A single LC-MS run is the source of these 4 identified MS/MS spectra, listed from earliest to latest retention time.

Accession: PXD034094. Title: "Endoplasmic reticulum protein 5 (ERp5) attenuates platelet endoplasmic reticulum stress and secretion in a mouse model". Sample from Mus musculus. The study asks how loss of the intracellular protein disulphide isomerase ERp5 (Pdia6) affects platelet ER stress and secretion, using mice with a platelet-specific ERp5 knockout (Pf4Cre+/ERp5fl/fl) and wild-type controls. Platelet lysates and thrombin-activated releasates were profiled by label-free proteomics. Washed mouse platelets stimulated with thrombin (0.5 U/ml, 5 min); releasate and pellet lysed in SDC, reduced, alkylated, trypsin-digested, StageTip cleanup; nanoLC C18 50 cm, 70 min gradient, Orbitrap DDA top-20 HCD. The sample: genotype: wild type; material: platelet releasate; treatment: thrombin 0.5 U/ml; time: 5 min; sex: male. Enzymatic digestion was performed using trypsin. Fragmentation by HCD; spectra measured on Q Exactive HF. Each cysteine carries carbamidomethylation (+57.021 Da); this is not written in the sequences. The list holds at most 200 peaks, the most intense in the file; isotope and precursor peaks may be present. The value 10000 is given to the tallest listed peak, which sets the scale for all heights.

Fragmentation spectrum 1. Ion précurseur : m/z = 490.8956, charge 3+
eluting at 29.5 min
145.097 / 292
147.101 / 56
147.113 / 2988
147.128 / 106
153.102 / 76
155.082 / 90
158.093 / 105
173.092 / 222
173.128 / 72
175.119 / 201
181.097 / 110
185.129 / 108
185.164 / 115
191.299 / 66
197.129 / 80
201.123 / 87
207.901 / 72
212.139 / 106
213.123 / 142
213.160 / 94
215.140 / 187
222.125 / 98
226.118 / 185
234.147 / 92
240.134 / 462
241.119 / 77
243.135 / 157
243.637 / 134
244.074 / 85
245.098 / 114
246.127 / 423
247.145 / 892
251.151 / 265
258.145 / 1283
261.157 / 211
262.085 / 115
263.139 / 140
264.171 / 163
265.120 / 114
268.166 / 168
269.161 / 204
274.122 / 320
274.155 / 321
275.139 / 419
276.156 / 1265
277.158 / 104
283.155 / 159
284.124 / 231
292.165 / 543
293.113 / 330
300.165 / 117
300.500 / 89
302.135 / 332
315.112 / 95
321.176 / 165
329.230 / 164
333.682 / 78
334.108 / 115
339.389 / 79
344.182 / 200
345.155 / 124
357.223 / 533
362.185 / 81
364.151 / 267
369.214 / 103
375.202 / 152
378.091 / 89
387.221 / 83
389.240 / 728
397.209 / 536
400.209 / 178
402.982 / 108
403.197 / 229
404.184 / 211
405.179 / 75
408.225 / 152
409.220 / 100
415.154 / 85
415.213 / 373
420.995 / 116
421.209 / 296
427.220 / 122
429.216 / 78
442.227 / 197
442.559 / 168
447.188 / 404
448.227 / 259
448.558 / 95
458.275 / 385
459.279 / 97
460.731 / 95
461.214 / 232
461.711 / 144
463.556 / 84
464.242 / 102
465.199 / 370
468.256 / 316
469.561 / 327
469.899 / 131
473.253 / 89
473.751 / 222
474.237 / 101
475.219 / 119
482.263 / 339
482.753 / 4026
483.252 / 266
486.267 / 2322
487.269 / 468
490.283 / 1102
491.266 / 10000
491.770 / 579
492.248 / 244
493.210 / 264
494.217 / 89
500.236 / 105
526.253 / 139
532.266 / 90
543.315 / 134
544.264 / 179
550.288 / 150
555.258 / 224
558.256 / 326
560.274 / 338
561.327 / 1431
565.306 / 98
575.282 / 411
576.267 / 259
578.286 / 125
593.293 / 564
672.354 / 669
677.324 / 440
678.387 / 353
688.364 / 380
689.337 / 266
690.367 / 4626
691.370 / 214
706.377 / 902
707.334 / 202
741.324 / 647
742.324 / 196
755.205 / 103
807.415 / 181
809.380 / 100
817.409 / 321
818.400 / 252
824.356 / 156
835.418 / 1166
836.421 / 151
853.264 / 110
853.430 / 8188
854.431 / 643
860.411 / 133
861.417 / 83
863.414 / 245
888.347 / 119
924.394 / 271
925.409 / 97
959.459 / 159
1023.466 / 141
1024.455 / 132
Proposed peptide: RTVEPM(ox)GEM(ox)FNK
Probability: 99%
Fragment annotation: 147.113 is y1; 261.157 is y2; 283.155 is b5-H2O(2+); 292.165 is b5(2+); 329.230 is a3; 357.223 is b3; 405.179 is y10(3+); 408.225 is y3; 458.275 is a4; 459.279 is a4 iso1; 468.256 is b4-H2O; 469.561 is precursor-CH4SO(3+); 469.899 is precursor-CH4SO(3+) iso1; 486.267 is b4; 487.269 is b4 iso1; 493.210 is y8(2+); 555.258 is y4; 565.306 is b5-H2O; 677.324 is y6-CH4SO; 741.324 is y6; 742.324 is y6 iso1; 824.356 is y7-CH4SO; 888.347 is y7
Apparently also in the isolation window: KYEATLEK, charge 2, m/z 491.26; its peaks: 276.156 is y2; 389.240 is y3; 421.209 is b3; 492.248 is b4; 561.327 is y5; 593.293 is b5; 690.367 is y6; 706.377 is b6; 835.418 is b7; 853.430 is y7

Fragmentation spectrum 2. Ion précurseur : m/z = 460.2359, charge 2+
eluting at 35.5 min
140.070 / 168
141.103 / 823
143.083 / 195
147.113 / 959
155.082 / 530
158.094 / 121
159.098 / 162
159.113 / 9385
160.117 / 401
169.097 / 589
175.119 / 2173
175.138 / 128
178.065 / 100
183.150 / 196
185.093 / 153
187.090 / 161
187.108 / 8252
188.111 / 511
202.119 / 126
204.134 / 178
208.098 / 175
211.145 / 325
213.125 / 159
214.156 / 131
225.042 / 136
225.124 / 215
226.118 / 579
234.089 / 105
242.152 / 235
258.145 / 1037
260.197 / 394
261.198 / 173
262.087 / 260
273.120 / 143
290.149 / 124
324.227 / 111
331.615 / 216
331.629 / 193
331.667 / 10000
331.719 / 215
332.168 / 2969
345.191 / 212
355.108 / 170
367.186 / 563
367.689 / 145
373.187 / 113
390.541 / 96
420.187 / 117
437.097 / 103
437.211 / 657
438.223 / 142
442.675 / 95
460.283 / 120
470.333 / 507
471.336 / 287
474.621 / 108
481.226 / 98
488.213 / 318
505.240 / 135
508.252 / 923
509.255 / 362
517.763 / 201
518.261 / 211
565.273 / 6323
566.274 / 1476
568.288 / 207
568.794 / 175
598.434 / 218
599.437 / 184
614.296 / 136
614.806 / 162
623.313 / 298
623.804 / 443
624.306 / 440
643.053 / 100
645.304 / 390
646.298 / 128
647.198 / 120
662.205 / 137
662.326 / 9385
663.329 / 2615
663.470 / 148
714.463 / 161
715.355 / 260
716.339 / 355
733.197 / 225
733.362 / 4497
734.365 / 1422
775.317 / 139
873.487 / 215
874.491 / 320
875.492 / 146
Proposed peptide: SVAPGAFDR
Probability: 99%
Fragment annotation: 155.082 is int. PG; 158.094 is y1-NH3; 159.113 is a2; 160.117 is a2 iso1; 169.097 is b2-H2O; 175.119 is y1; 187.108 is b2; 188.111 is b2 iso1; 226.118 is int. APG; 258.145 is b3; 273.120 is y2-NH3; 290.149 is y2; 331.667 is y6(2+); 332.168 is y6(2+) iso1; 367.186 is y7(2+); 367.689 is y7(2+) iso1; 373.187 is int. PGAF; 420.187 is y3-NH3; 437.211 is y3; 488.213 is int. PGAFD; 508.252 is y4; 509.255 is y4 iso1; 565.273 is y5; 566.274 is y5 iso1; 645.304 is y6-NH3; 662.326 is y6; 663.329 is y6 iso1; 715.355 is y7-H2O; 716.339 is y7-NH3; 733.362 is y7; 734.365 is y7 iso1

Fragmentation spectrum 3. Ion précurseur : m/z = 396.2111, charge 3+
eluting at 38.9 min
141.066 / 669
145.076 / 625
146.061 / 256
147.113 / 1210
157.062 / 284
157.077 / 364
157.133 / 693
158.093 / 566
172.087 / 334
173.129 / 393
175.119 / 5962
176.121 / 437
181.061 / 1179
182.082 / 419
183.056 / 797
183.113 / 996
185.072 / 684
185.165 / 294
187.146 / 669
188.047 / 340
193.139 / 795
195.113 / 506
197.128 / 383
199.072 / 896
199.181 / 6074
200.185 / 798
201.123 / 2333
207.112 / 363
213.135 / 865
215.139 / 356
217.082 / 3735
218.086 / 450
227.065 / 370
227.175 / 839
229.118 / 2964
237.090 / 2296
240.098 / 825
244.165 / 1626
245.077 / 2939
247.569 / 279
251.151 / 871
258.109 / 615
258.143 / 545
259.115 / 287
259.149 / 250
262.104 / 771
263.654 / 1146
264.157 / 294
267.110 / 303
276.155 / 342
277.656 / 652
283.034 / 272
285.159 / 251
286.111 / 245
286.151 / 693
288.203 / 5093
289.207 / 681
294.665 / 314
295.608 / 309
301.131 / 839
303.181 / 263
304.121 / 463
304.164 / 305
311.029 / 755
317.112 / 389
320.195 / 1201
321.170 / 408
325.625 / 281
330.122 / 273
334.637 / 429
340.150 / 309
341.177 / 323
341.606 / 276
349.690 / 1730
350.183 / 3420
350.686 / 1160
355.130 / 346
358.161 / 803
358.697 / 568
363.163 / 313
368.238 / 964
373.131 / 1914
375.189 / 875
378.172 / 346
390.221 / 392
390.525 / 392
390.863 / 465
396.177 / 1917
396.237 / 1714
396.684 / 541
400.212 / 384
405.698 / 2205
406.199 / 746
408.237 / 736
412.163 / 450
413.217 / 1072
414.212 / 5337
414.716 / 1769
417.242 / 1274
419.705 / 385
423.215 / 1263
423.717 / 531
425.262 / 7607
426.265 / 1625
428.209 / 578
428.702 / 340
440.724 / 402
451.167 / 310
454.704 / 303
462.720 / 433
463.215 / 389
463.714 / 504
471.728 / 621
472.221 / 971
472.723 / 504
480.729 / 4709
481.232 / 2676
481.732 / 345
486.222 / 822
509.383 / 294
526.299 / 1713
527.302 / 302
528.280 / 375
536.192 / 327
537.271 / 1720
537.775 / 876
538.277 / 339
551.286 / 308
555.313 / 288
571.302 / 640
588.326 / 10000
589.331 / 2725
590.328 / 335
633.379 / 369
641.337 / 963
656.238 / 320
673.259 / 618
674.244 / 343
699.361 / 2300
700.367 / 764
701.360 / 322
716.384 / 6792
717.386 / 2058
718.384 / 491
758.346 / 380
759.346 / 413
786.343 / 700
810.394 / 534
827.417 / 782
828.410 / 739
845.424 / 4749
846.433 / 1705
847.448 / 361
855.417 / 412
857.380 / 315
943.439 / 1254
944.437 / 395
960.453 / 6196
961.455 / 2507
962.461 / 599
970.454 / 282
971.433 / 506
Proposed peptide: ILDEQYHIR
Probability: 99%
Fragment annotation: 158.093 is y1-NH3; 175.119 is y1; 176.121 is y1 iso1; 199.181 is a2; 200.185 is a2 iso1; 201.123 is int. LD-CO; 213.135 is y3(2+); 217.082 is int. DE-CO; 218.086 is int. DE-CO iso1; 227.065 is int. DE-H2O; 227.175 is b2; 229.118 is int. LD; 240.098 is int. EQ-H2O; 245.077 is int. DE; 251.151 is int. HI; 258.109 is int. EQ; 286.151 is y4-NH3(2+); 288.203 is y2; 289.207 is y2 iso1; 294.665 is y4(2+); 301.131 is int. YH; 340.150 is int. LDE-H2O; 350.183 is y5-NH3(2+); 350.686 is y5-NH3(2+) iso1; 358.161 is int. LDE; 358.697 is y5(2+); 408.237 is y3-NH3; 414.212 is y6-H2O(2+); 414.716 is y6-H2O(2+) iso1; 423.215 is y6(2+); 423.717 is y6(2+) iso1; 425.262 is y3; 426.265 is y3 iso1; 471.728 is y7-H2O(2+); 472.221 is y7-NH3(2+); 472.723 is y7-NH3(2+) iso1; 480.729 is y7(2+); 481.232 is y7(2+) iso1; 481.732 is y7(2+) iso2; 486.222 is int. LDEQ; 537.271 is y8(2+); 537.775 is y8(2+) iso1; 538.277 is y8(2+) iso2; 571.302 is y4-NH3; 588.326 is y4; 589.331 is y4 iso1; 699.361 is y5-NH3; 700.367 is y5-NH3 iso1; 716.384 is y5; 717.386 is y5 iso1; 718.384 is y5 iso2; 827.417 is y6-H2O; 845.424 is y6; 846.433 is y6 iso1; 960.453 is y7; 961.455 is y7 iso1; 962.461 is y7 iso2

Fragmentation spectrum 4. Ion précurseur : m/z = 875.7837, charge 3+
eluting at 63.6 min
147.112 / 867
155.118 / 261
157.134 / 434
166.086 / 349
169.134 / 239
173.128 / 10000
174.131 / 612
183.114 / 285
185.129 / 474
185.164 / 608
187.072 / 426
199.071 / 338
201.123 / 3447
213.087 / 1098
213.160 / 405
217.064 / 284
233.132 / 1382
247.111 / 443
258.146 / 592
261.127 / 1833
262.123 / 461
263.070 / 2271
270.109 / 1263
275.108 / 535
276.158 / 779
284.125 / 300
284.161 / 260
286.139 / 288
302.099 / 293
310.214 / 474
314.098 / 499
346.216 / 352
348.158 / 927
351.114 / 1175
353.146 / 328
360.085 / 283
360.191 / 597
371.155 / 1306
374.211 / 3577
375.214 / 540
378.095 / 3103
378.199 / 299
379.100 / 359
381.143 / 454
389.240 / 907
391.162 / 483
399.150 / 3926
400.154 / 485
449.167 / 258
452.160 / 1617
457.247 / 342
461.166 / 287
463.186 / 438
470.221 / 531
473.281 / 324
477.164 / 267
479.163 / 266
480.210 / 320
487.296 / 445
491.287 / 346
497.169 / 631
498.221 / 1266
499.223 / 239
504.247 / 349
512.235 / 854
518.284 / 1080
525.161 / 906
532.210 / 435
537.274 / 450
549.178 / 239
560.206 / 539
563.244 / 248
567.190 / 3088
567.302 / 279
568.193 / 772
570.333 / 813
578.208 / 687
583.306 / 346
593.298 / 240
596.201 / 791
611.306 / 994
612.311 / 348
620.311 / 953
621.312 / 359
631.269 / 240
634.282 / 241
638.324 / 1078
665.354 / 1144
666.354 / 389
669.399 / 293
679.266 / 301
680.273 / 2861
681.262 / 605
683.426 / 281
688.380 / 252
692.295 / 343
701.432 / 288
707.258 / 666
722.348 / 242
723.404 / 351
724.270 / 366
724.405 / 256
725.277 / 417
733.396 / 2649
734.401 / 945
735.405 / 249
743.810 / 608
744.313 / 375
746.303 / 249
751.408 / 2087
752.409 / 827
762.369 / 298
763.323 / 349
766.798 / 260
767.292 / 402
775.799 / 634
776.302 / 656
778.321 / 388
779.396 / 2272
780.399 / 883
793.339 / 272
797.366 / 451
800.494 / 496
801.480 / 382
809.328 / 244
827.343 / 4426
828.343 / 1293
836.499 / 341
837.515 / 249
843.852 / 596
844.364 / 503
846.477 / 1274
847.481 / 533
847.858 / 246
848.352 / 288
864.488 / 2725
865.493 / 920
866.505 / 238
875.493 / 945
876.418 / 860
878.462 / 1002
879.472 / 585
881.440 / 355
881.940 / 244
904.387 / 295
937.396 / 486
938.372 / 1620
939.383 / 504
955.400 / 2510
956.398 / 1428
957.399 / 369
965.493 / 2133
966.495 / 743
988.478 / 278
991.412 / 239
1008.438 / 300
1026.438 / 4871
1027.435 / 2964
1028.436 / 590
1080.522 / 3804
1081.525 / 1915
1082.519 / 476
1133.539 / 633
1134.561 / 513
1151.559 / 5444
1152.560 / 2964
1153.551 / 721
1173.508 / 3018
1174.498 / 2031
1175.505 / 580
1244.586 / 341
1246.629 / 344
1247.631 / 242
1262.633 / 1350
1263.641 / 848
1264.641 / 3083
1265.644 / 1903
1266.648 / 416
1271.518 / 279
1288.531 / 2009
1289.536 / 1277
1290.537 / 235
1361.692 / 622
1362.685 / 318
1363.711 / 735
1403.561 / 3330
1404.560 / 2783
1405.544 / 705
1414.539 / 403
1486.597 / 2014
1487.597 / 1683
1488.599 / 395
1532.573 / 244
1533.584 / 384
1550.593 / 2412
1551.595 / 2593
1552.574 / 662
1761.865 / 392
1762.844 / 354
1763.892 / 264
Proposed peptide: M(ox)LIYTILPDGEVIADSVNFEIEK
Probability: 99%
Fragment annotation: 147.112 is y1; 233.132 is a2; 258.146 is y2-H2O; 261.127 is b2; 270.109 is int. PDG; 276.158 is y2; 286.139 is int. GEV; 302.099 is int. DGE; 310.214 is b3-CH4SO; 346.216 is a3; 374.211 is b3; 375.214 is b3 iso1; 389.240 is y3; 391.162 is int. NFE; 399.150 is int. PDGE; 400.154 is int. PDGE iso1; 491.287 is int. LIYT; 498.221 is int. PDGEV; 499.223 is int. PDGEV iso1; 504.247 is int. NFEI; 518.284 is y4; 537.274 is b4; 611.306 is int. PDGEVI; 612.311 is int. PDGEVI iso1; 620.311 is b5-H2O; 621.312 is b5-H2O iso1; 638.324 is b5; 665.354 is y5; 666.354 is y5 iso1; 733.396 is b6-H2O; 734.401 is b6-H2O iso1; 735.405 is b6-H2O iso2; 751.408 is b6; 752.409 is b6 iso1; 762.369 is y6-NH3; 779.396 is y6; 780.399 is y6 iso1; 800.494 is b7-CH4SO; 836.499 is a7; 846.477 is b7-H2O; 847.481 is b7-H2O iso1; 864.488 is b7; 865.493 is b7 iso1; 878.462 is y7; 879.472 is y7 iso1; 881.440 is y16(2+); 881.940 is y16(2+) iso1; 965.493 is y8; 966.495 is y8 iso1; 1080.522 is y9; 1081.525 is y9 iso1; 1133.539 is y10-H2O; 1151.559 is y10; 1152.560 is y10 iso1; 1246.629 is y11-H2O; 1247.631 is y11-H2O iso1; 1262.633 is b11; 1263.641 is b11 iso1; 1264.641 is y11; 1265.644 is y11 iso1; 1266.648 is y11 iso2; 1361.692 is b12; 1362.685 is b12 iso1; 1363.711 is y12; 1761.865 is y16